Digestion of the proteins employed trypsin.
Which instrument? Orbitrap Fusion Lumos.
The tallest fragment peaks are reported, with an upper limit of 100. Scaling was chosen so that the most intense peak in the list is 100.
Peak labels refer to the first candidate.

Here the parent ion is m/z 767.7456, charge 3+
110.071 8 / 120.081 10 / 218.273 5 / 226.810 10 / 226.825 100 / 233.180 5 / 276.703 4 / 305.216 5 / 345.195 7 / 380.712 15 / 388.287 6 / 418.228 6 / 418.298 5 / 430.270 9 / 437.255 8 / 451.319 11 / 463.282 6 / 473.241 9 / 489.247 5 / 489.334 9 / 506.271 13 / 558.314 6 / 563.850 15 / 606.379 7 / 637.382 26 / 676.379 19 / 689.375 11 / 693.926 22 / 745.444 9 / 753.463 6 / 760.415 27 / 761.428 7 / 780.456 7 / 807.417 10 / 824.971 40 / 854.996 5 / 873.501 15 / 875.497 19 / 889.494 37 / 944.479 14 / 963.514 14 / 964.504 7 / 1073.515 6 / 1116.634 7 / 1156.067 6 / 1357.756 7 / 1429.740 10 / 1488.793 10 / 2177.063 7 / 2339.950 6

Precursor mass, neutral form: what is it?
Applying (m/z − 1.00728) × 3 yields 2300.215 Da.

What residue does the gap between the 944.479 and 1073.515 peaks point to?
The gap equals 129.036 and corresponds to glutamate (E), which has a residue mass of 129.043.

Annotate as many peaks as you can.
y4+ 506.27, y6+ 676.38, y7+ 807.42, y8+ 944.48, y9+ 1073.52, b2+ 463.28, b4+ 689.38, b5+ 760.42, b6+ 873.50, b10+ 1357.76, y4-NH3+ 489.25, immonium H 110.07, immonium F 120.08, cleaved tag 305.22

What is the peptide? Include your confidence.
#1 [+304.2071]-TGPEAILELEHMGLPFSR (prob. 0.99)